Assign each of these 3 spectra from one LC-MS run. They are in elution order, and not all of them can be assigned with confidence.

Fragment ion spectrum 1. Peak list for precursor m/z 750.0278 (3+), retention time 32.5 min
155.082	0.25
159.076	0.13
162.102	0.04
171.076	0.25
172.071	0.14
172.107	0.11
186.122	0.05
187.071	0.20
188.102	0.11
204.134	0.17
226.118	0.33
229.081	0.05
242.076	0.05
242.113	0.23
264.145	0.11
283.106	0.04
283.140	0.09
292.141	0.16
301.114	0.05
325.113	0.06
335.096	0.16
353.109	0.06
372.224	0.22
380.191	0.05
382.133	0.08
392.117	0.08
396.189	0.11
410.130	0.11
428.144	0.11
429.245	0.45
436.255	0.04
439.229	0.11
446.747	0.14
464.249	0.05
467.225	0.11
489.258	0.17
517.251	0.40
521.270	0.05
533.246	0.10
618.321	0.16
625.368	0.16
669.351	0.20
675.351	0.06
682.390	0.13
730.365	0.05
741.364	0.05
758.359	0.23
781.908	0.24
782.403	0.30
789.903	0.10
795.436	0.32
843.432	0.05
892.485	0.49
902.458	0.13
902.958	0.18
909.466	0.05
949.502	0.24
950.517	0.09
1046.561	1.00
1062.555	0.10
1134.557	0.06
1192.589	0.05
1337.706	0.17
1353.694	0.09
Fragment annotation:
204.134: y2 +GK
372.224: y4 +PA
429.245: y5 +G
625.368: y7 +PV
682.390: y8 +G
795.436: y9 +P[Oxidation]
892.485: y10 +P
446.747: y10^2+
949.502: y11 +G
1046.561: y12 +P
1337.706: y15 +PGH
669.351: y15^2+
781.908: y18^2+ +PGA
902.458: y21^2+ +P[Oxidation]GA
187.071: b2 +GE
301.114: b3 +N
186.122: y2-H2O
283.106: b3-H2O
428.144: b5-NH3
159.076: a2
155.082: internal PG
171.076: internal P[Oxidation]G
172.071: internal NG
226.118: internal GAP
242.113: internal P[Oxidation]GA
283.140: internal GAPG
292.141: internal PGH
380.191: internal PGAPG
396.189: internal P[Oxidation]GAPG
464.249: internal PP[Oxidation]GPV
467.225: internal P[Oxidation]GAPGA
517.251: internal PGAPGH
521.270: internal PP[Oxidation]GPVG
782.403: y18^2+ 13C
902.958: y21^2+ 13C
ID: GENGSP[Oxidation]GAPGAPGHPGPP[Oxidation]GPVGPAGK (45%); or GENGSPGAP[Oxidation]GAPGHPGPP[Oxidation]GPVGPAGK (25%)
Same sequence; the site is what is uncertain.

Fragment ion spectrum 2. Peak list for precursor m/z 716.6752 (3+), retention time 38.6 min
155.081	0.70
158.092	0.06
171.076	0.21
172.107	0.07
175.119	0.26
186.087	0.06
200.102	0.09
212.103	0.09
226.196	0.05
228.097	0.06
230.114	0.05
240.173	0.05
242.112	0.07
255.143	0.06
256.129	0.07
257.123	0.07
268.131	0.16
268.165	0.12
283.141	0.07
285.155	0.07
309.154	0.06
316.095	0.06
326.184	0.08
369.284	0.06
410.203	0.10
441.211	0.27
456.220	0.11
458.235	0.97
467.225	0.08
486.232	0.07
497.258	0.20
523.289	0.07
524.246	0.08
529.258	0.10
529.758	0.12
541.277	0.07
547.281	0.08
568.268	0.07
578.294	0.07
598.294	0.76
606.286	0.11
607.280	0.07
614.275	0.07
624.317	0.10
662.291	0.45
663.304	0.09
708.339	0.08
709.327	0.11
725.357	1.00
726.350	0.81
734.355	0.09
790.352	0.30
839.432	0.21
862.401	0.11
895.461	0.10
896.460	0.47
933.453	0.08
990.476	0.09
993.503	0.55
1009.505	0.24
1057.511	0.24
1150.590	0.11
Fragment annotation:
175.119: y1 +R
458.235: y4 +PGE
662.291: y6 +GM[Oxidation]
790.352: y7 +Q
1057.511: y10 +PGL
529.258: y10^2+
200.102: b3 +GAA
257.123: b4 +G
467.225: b6 +PP[Oxidation]
524.246: b7 +G
734.355: b9 +PP[Oxidation]
862.401: b11 +GA
933.453: b12 +A
990.476: b13 +G
158.092: y1-NH3
441.211: y4-NH3
598.294: y6-CH4SO
726.350: y7-CH4SO
839.432: y8-CH4SO
896.460: y9-CH4SO
993.503: y10-CH4SO
497.258: y10-CH4SO^2+
172.107: a3
212.103: internal AGT-H2O
230.114: internal AGT
242.112: internal P[Oxidation]GA
256.129: internal GTP
268.131: internal GPP[Oxidation]
268.165: internal PGL
410.203: internal PP[Oxidation]GAA
529.758: y10^2+ 13C
ID: GAAGPP[Oxidation]GPP[Oxidation]GAAGTPGLQGM[Oxidation]PGER (65%)

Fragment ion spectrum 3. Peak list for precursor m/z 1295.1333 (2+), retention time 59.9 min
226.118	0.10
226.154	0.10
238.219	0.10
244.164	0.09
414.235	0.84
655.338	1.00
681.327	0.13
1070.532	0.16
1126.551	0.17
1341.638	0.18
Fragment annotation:
244.164: y2 +PK
414.235: y4 +P[Oxidation]G
655.338: y7 +P[Oxidation]GA
1126.551: y12
1341.638: y15 +GSA
226.154: y2-H2O
226.118: internal GPA
ID: GSDGSVGPVGPAGPIGSAGPP[Oxidation]GFP[Oxidation]GAP[Oxidation]GPK (35%)

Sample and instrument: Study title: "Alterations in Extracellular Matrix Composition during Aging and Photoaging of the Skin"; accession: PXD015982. Organism: Homo sapiens. Experimental condition: material: skin, forearm (sun-exposed); extract: insoluble ECM fraction (CNBr digest). Peptides were generated by digestion with trypsin. The experiment used LTQ Orbitrap Velos as its mass spectrometer.